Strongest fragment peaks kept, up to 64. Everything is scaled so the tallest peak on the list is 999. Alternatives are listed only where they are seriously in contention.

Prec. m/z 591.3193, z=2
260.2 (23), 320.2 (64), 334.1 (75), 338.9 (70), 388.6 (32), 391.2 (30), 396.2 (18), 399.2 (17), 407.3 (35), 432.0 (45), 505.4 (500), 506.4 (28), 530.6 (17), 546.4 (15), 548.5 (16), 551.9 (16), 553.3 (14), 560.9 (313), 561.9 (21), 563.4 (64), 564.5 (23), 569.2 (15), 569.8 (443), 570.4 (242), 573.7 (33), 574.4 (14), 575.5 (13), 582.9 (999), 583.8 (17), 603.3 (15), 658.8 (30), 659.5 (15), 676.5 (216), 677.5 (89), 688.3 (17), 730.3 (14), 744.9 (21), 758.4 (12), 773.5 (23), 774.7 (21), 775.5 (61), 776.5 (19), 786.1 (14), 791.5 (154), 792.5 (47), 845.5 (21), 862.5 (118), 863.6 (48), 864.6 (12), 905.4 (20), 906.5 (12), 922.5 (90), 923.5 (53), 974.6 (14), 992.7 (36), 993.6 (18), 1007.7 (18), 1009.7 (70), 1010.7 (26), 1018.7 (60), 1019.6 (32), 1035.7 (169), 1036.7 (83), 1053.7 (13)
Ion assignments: y2 = 260.2, y3 = 407.3, y4 = 563.4, y5 = 676.5, y5++ = 338.9, y6 = 791.5, y7 = 862.5, y7++ = 432.0, y8 = 1009.7, y8++ = 505.4, b2 = 320.2, b3 = 391.2, b6 = 775.5, b7 = 922.5, b8 = 1035.7, y6-H2O = 773.5, y7-NH3 = 845.5, y8-NH3 = 992.7, b8-NH3 = 1018.7, y4 isotope = 564.5, y5 isotope = 677.5, b6 isotope = 776.5, y6 isotope = 792.5, y7 isotope = 863.6, b7 isotope = 923.5, y8-NH3 isotope = 993.6, y8 isotope = 1010.7, b8-NH3 isotope = 1019.6, b8 isotope = 1036.7
Possible identities: {"(carb)-EFADLRFIK": "90%"}
Modified residues: carbamylation on the N-terminus; Intensity explained: 47%; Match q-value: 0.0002; Protein match: Proline--tRNA ligase (proS, O31755); Location: 380-388; Taxon: Bacillus subtilis; Residues the ladder does not order: none

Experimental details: Derived from Bacillus subtilis subsp. subtilis str. 168. Digestion of the proteins employed trypsin. Which fragmentation method? CID. The fragment scans are low resolution (about ±0.5 m/z).